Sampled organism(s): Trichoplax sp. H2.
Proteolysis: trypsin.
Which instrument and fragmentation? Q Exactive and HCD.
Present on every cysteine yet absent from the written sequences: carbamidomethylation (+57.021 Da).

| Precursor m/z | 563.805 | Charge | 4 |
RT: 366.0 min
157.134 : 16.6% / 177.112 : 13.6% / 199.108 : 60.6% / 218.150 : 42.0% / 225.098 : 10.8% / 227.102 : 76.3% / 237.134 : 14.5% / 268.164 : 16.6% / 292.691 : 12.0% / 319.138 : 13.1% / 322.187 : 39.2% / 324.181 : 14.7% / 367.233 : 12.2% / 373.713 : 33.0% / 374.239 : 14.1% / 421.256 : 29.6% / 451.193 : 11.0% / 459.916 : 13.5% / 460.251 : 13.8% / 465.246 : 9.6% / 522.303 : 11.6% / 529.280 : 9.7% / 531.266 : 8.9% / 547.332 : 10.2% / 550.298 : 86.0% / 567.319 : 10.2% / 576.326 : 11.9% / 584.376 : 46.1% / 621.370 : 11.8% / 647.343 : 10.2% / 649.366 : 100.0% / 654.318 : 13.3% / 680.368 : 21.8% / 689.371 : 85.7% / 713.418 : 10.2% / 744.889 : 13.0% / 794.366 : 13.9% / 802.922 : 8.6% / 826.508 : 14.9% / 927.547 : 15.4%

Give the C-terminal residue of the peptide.
Lysine, i.e. K.

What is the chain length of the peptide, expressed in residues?
21 residues long.

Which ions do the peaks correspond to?
218.150: y2, 374.239: y4, 584.376: y6, 292.691: y6 2+, 713.418: y7, 826.508: y8, 927.547: y9, 576.326: y11 2+, 689.371: y13 2+, 459.916: y13 3+, 322.187: b3, 421.256: b4, 550.298: b5, 649.366: b6, 373.713: b7 2+, 567.319: y11-H2O 2+, 680.368: y13-H2O 2+, 744.889: y14-H2O 2+, 654.318: b12-H2O 2+, 157.134: a2, 522.303: a5, 621.370: a6, 199.108: int(PE-CO), 225.098: int(SH), 227.102: int(PE), 237.134: int(HV), 268.164: int(PLG), 367.233: int(PLGV), 451.193: int(PESH), 465.246: int(HVEV), 460.251: y13 3+ M+1

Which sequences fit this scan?
AIHVEVPEPESHTLEPLGVAK
Estimated confidence: almost certain, 99%

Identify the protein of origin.
Electron transfer flavoprotein subunit beta (TRIADDRAFT_37485, B3RU85, Trichoplax adhaerens), residues 85 to 105.

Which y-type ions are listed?
y2, y4, y6, y7, y8, y9, y11 and y13.

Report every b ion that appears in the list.
b3, b4, b5, b6 and b7.

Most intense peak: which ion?
The signal at m/z 649.366 is annotated b6: the first 6 residues (AIHVEV), charge 1+.